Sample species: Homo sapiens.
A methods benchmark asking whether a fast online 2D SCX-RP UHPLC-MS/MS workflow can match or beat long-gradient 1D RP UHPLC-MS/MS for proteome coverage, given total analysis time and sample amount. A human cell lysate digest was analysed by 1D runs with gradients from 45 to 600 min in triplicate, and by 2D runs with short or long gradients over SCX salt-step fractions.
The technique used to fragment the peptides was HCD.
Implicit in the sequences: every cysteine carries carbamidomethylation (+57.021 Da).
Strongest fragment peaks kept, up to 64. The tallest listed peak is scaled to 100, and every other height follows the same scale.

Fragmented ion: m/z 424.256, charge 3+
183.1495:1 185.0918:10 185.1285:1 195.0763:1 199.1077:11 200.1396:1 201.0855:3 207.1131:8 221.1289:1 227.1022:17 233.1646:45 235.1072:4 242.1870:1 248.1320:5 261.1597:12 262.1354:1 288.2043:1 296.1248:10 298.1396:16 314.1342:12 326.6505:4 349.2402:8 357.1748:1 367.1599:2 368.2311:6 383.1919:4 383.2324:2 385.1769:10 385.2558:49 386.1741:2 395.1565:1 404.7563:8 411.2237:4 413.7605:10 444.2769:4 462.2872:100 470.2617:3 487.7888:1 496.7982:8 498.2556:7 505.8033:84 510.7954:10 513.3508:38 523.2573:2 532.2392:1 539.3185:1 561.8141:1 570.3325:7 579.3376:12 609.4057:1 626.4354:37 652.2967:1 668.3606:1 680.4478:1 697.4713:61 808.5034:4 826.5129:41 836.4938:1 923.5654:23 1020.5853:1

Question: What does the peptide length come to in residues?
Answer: 11 residues in total.

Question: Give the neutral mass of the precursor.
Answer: 1269.746 Da. Working: subtract the proton mass 1.00728 from the m/z, then multiply by 3.

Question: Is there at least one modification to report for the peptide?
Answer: None to report.

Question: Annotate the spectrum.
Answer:
  185.0918 int(SP)
  185.1285 int(AL)
  199.1077 int(PE-CO)
  201.0855 int(EA)
  207.1131 int(FS-CO)
  227.1022 int(PE)
  233.1646 a2+
  235.1072 int(FS)
  242.1870 int(LK)
  261.1597 b2+
  288.2043 y2+
  296.1248 int(SPE-H2O)
  298.1396 int(PEA)
  314.1342 int(SPE)
  349.2402 y6++
  368.2311 y3-NH3+
  385.2558 y3+
  404.7563 y7-H2O++
  411.2237 int(PEAL)
  413.7605 y7++
  462.2872 y8++
  496.7982 y9-H2O++
  505.8033 y9++
  513.3508 y4+
  539.3185 int(PEALK)
  570.3325 y10-H2O++
  579.3376 y10++
  609.4057 y5-NH3+
  626.4354 y5+
  680.4478 y6-NH3+
  697.4713 y6+
  808.5034 y7-H2O+
  826.5129 y7+
  923.5654 y8+

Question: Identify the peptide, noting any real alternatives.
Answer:
#1 LFSPEALKPLR	high

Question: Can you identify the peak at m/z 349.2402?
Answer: The peak at m/z 349.2402 is assigned to y6++, which represents the last 6 residues (ALKPLR), charge 2+.